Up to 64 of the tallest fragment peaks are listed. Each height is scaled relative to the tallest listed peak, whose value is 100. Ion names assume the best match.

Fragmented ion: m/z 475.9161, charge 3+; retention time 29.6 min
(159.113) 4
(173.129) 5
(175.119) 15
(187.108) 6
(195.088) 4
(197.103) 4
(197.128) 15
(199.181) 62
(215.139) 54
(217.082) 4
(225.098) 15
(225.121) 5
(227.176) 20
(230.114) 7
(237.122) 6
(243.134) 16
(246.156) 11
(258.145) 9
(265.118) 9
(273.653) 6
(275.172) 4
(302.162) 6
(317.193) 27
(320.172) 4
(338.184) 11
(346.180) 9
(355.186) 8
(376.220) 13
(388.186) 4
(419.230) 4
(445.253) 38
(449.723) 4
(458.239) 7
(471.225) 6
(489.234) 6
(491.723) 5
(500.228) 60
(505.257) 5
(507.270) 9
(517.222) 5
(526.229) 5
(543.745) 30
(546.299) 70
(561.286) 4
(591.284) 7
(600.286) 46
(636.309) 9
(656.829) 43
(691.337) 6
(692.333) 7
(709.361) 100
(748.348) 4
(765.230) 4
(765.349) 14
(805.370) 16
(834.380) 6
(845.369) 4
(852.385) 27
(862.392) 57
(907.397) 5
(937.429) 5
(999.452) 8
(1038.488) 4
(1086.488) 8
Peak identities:
| m/z | ion |
|---|---|
| 199.181 | a2 |
| 500.228 | y10 2+ |
| 862.392 | y9 |
| 600.286 | y12 2+ |
| 656.829 | y13 2+ |
| 543.745 | y11 2+ |
| 227.176 | b2 |
| 805.370 | y8 |
| 225.098 | int(SH) |
| 376.220 | y3 |
| 338.184 | int(LSH) |
| 258.145 | y2-NH3 |
| 1086.488 | y11 |
| 999.452 | y10 |
| 591.284 | y12-H2O 2+ |
| 230.114 | int(TQ) |
| 195.088 | int(HG) |
| 320.172 | int(LSH-H2O) |
| 275.172 | y2 |
| 748.348 | y7 |
| 845.369 | y9-NH3 |
| 197.103 | int(SH-CO) |
Top hit: ILLSHGGGGEETQK
Certainty: confident
Runners-up: none in contention
Mods: none
Matched intensity: 44%
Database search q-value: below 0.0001
Organism: Aquifex aeolicus
Observed mass: 1424.726 Da
Residues whose order the peaks leave open: G8-E11, Q13-K14

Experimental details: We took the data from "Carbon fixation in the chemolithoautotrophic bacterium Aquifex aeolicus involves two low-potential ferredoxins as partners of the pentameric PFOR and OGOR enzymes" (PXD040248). The sample is from Aquifex aeolicus. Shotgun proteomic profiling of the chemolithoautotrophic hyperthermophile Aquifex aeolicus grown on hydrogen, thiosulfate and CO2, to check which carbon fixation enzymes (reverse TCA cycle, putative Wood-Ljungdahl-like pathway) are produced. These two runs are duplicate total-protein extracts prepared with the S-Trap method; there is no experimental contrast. Experimental condition: strain: VF5; material: cells; medium: SME mineral medium with thiosulfate under H2/CO2; time: late exponential phase; extract: total protein extract (5% SDS), S-Trap digestion. The protease used was trypsin. The spectra come from Q Exactive, and fragmentation was by HCD.